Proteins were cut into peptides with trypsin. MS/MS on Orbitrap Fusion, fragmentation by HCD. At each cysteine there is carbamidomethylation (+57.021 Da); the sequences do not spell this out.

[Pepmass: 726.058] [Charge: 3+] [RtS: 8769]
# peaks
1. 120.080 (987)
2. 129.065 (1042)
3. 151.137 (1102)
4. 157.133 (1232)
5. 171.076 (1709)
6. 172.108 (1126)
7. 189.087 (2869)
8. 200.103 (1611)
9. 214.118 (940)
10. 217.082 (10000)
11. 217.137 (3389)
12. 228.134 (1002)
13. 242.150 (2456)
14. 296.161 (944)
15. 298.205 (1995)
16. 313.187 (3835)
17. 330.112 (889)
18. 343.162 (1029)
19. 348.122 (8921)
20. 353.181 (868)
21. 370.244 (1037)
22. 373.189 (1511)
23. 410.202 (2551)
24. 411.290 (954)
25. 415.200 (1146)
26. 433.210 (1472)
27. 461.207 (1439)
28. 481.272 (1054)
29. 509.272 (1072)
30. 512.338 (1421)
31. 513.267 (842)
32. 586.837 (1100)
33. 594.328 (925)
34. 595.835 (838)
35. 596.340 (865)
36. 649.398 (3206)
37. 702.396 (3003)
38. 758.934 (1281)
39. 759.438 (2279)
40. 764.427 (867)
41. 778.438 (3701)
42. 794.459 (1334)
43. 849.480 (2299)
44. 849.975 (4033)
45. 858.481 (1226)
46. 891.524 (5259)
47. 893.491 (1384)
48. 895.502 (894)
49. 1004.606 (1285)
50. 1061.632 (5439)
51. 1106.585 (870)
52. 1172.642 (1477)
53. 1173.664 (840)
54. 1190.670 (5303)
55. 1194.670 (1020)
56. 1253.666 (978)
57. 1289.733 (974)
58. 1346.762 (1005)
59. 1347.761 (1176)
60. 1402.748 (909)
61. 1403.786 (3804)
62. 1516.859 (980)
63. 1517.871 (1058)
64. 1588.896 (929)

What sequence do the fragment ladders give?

A precursor at m/z 726.058 with charge 3+ means a neutral mass of 2175.152 Da.

y-ion series, C-terminus onward, starting at 19.018 (water plus a proton):
y1 151.137: +132.119 = K(+4.03)
y2 298.205: +147.068 = F
y3 411.290: +113.085 = L/I
y4 512.338: +101.048 = T
y5 649.398: +137.060 = H
y6 778.438: +129.040 = E
y7 891.524: +113.086 = L/I
y8 1004.606: +113.082 = L/I
y9 1061.632: +57.026 = G
y10 1190.670: +129.038 = E
y11 1289.733: +99.063 = V
y12 1346.762: +57.029 = G
y13 1403.786: +57.024 = G
y14 1516.859: +113.073 = L/I
From the last y ion to the whole peptide (MH+): 659.30 = residues left unassigned

For the b series, read from the N-terminus and start from a proton (1.007):
b2 217.082: +216.075 = a gap consistent with D + T, or E + S
b3 348.122: +131.040 = M
b4 461.207: +113.085 = L/I

b 461.207 plus y 1516.859 differs from the neutral mass plus two protons by 199.10 = a gap consistent with A + Q

Sequence with mass gaps: {216.075}ML{199.10}LGGVEGLLEHTLFK(+4). Any L could be I.

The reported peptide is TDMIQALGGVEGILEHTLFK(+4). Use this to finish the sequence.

216.075 = TD (calculated 216.075)
199.10 = QA (calculated 199.096)
Whole peptide: calculated 2175.155 Da, measured 2175.152.

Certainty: confident, 99%
Matched peaks:
151.137,y1
298.205,y2
411.290,y3
512.338,y4
649.398,y5
778.438,y6
891.524,y7
1004.606,y8
1061.632,y9
1190.670,y10
595.835,y10++
1289.733,y11
1346.762,y12
1403.786,y13
702.396,y13++
1516.859,y14
758.934,y14++
794.459,y15++
858.481,y16++
217.082,b2
348.122,b3
461.207,b4
586.837,y10-H2O++
849.480,y16-H2O++
849.975,y16-NH3++
330.112,b3-H2O
189.087,a2
433.210,a4
172.108,int. QA-CO
200.103,int. QA
214.118,int. GGV
228.134,int. LGG
242.150,int. IQ
313.187,int. IQA
343.162,int. GGVE
373.189,int. MIQ
120.080,immonium F
596.340,y10++ 13C
759.438,y14++ 13C
1347.761,y12 13C
1517.871,y14 13C